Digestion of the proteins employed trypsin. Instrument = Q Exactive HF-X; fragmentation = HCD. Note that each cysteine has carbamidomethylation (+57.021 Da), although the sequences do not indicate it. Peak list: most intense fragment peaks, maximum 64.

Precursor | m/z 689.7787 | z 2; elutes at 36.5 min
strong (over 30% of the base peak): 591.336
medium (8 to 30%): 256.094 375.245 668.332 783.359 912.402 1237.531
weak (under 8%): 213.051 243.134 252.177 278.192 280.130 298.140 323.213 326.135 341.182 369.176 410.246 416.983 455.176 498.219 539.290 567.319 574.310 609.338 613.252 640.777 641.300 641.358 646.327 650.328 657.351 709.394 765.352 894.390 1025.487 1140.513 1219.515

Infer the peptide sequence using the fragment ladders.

The precursor is at m/z 689.7787, its charge is 2+, and its neutral mass is 1377.543 Da.

y-ion ladder, read starting at the C-terminus, from H2O plus a proton (19.018):
y? 252.177: +233.159 = residues not identified by this step
y? 323.213: +71.036 = A
y? 410.246: +87.033 = S
y? 539.290: +129.044 = E
y? 668.332: +129.042 = E
y? 783.359: +115.027 = D
y? 912.402: +129.043 = E
y? 1025.487: +113.085 = L/I
y? 1140.513: +115.026 = D
Taking the last y ion from MH+ leaves 238.04 = residues not identified by this step

So far the sequence reads (238.04 Da)DLEDEESA(233.159 Da), with masses in place of the unread parts. Leu and Ile weigh the same, so both are written L.

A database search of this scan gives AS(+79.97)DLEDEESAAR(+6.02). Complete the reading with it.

238.04 = AS(+79.97) (calculated 238.035)
233.159 = AR(+6.02) (calculated 233.158)
Whole peptide: calculated 1377.539 Da, measured 1377.543.

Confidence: 99%
Interpreted peaks: 252.177 y2, 323.213 y3, 410.246 y4, 539.290 y5, 668.332 y6, 783.359 y7, 912.402 y8, 1025.487 y9, 1140.513 y10, 650.328 y6-H2O, 765.352 y7-H2O, 894.390 y8-H2O, 256.094 b3-H3PO4, 369.176 b4-H3PO4, 498.219 b5-H3PO4, 613.252 b6-H3PO4, 243.134 int. LE